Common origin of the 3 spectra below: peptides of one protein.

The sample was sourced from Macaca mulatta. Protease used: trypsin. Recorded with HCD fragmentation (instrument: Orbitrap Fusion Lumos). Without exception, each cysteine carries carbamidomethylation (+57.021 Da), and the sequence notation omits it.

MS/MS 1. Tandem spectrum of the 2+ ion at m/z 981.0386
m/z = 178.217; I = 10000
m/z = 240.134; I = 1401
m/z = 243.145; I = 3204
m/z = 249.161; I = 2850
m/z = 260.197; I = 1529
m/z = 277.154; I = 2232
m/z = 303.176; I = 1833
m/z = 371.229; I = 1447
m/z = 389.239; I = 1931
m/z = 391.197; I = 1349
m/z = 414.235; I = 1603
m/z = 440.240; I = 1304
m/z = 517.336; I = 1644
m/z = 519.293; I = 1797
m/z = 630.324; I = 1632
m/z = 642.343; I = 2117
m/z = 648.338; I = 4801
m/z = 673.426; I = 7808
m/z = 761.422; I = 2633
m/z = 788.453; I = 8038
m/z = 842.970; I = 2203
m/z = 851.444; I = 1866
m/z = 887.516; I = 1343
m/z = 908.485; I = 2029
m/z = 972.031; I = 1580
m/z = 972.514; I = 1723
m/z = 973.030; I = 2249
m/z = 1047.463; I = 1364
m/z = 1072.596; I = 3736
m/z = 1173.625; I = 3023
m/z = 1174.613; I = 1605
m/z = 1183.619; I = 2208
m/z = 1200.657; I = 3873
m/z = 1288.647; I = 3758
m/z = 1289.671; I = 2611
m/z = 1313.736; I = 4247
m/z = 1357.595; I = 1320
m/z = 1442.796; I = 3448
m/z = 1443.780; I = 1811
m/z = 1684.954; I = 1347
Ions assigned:
y2 +IK	260.197
y3 +E	389.239
y4 +K	517.336
y6 +GV	673.426
y7 +N(deam)	788.453
y8 +V	887.516
y10 +NA	1072.596
y11 +Q	1200.657
y12 +I	1313.736
y13 +E	1442.796
y15++ +NK	842.970
b2 +YL	277.154
b3 +N	391.197
b4 +K	519.293
b5 +E	648.338
b6 +I	761.422
b10	1173.625
b11 +N(deam)	1288.647
b15++	851.444
y3-H2O	371.229
y11-NH3	1183.619
b5-H2O	630.324
a2	249.161
parent-H2O++	972.031
parent-NH3++	972.514
int. NK	243.145
int. GVKE	414.235
Peptide: YLNKEIQNAVN(deam)GVKEIK
P(correct): 99%
Lower-ranked matches: none

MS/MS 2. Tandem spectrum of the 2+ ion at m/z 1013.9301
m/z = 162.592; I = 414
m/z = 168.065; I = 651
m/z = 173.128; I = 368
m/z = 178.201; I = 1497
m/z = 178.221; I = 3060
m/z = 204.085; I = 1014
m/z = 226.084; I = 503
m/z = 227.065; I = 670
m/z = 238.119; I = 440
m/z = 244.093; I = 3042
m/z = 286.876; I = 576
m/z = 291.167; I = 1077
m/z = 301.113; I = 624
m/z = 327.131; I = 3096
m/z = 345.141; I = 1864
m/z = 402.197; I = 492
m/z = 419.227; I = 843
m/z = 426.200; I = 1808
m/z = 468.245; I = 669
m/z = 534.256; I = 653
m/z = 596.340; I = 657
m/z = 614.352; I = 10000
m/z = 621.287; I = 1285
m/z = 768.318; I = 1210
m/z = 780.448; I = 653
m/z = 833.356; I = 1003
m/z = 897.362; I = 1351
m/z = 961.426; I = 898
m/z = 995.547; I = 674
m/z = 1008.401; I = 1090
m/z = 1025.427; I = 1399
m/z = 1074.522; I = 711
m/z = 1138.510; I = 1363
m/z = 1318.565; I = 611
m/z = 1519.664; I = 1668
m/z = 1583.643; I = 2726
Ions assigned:
y3 +GSK	291.167
y4 +Q	419.227
y5 +D	534.256
y6 +S	621.287
y7 +M(ox)	768.318
y8 +E	897.362
y9 +Q	1025.427
y10 +L	1138.510
y14	1583.643
b2 +DQ	244.093
b3 +T	345.141
y4-NH3	402.197
y9-CH4SO	961.426
y9-NH3	1008.401
y14-CH4SO	1519.664
y15-NH3++	833.356
b2-H2O	226.084
b2-NH3	227.065
b3-H2O	327.131
b4-H2O	426.200
int. DQG	301.113
Peptide: DQTVSDNELQEM(ox)SDQGSK
P(correct): 99%
Lower-ranked matches: none

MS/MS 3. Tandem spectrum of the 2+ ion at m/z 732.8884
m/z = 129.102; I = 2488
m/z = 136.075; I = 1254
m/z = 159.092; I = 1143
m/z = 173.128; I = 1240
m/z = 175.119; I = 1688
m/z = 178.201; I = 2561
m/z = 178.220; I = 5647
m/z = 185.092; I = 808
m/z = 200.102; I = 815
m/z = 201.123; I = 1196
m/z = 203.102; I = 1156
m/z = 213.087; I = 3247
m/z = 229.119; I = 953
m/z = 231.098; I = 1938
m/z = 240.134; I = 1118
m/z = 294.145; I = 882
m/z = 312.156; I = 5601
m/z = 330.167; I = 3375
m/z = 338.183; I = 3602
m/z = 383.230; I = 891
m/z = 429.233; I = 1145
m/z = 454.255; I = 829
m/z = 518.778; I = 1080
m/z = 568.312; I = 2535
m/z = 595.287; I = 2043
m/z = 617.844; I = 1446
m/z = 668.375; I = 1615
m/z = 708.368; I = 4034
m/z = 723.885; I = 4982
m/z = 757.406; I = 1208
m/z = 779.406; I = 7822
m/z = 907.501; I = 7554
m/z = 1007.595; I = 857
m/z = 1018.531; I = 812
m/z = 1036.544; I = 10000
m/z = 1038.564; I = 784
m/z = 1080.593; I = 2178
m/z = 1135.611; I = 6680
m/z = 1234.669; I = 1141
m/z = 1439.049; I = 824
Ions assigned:
y1 +R	175.119
y2 +Y	338.183
y4 +QE	595.287
y5 +L	708.368
y6 +A	779.406
y7 +K	907.501
y7++	454.255
y8 +E	1036.544
y8++	518.778
y9 +V	1135.611
y9++	568.312
y10 +V	1234.669
y10++	617.844
y11++ +T	668.375
b2 +ET	231.098
b3 +V	330.167
b4 +V	429.233
b7 +EKA	757.406
y8-H2O	1018.531
b2-H2O	213.087
b3-H2O	312.156
a2	203.102
parent-H2O++	723.885
int. TV-CO	173.128
int. TV	201.123
int. VE	229.119
imm Y	136.075
Peptide: ETVVEKALQEYR
P(correct): 99%
Lower-ranked matches: none

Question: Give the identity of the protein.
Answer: Clusterin (CLU, A0A5F7ZJ02).

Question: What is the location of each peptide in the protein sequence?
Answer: DQTVSDNELQEMSDQGSK (63-80), YLNKEIQNAVNGVKEIK (81-97), ETVVEKALQEYR (472-483).

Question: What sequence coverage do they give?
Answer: Coverage 10% (47/489 residues).